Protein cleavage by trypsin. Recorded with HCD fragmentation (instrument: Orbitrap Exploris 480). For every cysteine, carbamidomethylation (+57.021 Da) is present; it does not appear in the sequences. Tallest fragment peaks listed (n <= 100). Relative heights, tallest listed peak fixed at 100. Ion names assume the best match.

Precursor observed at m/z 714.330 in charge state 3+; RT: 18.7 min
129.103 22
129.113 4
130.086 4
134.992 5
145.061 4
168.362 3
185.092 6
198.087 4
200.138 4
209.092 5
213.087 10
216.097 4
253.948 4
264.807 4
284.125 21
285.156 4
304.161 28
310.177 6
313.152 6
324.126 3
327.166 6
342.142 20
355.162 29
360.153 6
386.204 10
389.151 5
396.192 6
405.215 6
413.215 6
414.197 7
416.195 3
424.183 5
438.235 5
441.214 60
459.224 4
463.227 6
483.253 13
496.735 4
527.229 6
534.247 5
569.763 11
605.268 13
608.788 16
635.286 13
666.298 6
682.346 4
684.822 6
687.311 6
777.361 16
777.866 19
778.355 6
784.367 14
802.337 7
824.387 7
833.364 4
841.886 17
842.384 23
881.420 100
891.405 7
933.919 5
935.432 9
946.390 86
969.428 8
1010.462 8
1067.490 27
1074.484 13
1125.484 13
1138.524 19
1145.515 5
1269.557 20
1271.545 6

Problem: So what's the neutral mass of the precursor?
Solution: 2139.968 Da. Working: subtract the proton mass 1.00728 from the m/z, then multiply by 3.

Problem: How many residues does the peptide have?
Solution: Its length is 23 residues.

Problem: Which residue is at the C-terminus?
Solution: Arginine (R).

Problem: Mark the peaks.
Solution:
463.227,y5
687.311,y7
784.367,y8
881.420,y9
441.214,y9 2+
1010.462,y10
1067.490,y11
534.247,y11 2+
1138.524,y12
569.763,y12 2+
1269.557,y13
635.286,y13 2+
684.822,y14 2+
777.361,y17 2+
841.886,y18 2+
891.405,y19 2+
145.061,b2
360.153,b4
459.224,b5
1074.484,b12
496.735,y10-H2O 2+
833.364,y18-NH3 2+
342.142,b4-H2O
185.092,int(PS)
198.087,int(SQ-H2O)
216.097,int(SQ)
284.125,int(GEP)
285.156,int(GAGV)
355.162,int(AGEP)
389.151,int(MAGE)
129.113,immonium R
777.866,y17 2+ isotope
842.384,y18 2+ isotope

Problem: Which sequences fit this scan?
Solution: GSQSVEGAGVMAGEPPSHSSGGR (confidence 99%)

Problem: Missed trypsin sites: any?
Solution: None present.

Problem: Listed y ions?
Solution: y5, y7, y8, y9, y10, y11, y12, y13, y14, y17, y18 and y19.

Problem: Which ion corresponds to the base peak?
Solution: The peak at m/z 881.420 is y9: the last 9 residues (PPSHSSGGR), charge 1+.